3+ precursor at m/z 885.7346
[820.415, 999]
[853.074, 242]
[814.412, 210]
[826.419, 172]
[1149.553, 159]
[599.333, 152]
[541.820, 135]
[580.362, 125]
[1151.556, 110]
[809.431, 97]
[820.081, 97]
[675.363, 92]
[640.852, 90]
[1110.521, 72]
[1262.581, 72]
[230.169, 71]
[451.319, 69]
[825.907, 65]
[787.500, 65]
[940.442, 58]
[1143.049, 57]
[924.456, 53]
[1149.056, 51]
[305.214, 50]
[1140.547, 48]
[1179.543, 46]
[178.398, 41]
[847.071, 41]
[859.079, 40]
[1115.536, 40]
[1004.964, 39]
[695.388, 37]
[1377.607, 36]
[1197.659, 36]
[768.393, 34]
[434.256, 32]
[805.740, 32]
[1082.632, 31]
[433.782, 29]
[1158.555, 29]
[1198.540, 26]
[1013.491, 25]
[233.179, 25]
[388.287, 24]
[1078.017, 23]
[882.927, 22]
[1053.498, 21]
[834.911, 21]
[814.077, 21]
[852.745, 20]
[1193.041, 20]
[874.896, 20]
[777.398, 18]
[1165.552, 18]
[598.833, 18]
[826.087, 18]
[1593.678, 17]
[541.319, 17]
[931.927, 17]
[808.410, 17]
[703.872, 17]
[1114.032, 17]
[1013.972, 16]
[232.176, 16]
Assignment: (tmtpro)-EK(tmtpro)TDDT(ph)S(ph)GEDNDEK(tmtpro), almost certain
Formula: C84[13C]21H172N20[15N]6O48P2; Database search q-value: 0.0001; Protein match: Nuclear receptor corepressor 2 (NCOR2, Q9Y618)
Interpreted peaks: 305.214: whole tag; 433.782: b(2)(2+); 434.256: b(1); 451.319: y(1); 541.820: b(4)(2+); 580.362: y(2); 599.333: b(5)(2+); 640.852: b(6)-98(2+); 695.388: y(3); 809.431: y(4); 853.074: parent-98(3+); 874.896: b(10)-98(2+); 924.456: y(5); 1053.498: y(6); 1082.632: b(4); 1110.521: y(7); 1179.543: y(8)-98; 1197.659: b(5)

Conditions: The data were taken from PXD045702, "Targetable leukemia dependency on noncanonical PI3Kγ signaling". Species sampled: Homo sapiens. Sample conditions: extract: phosphopeptide enrichment (Fe-NTA). The digestion used trypsin. Mass spectrometer: Orbitrap Fusion Lumos. Fragmentation method: HCD.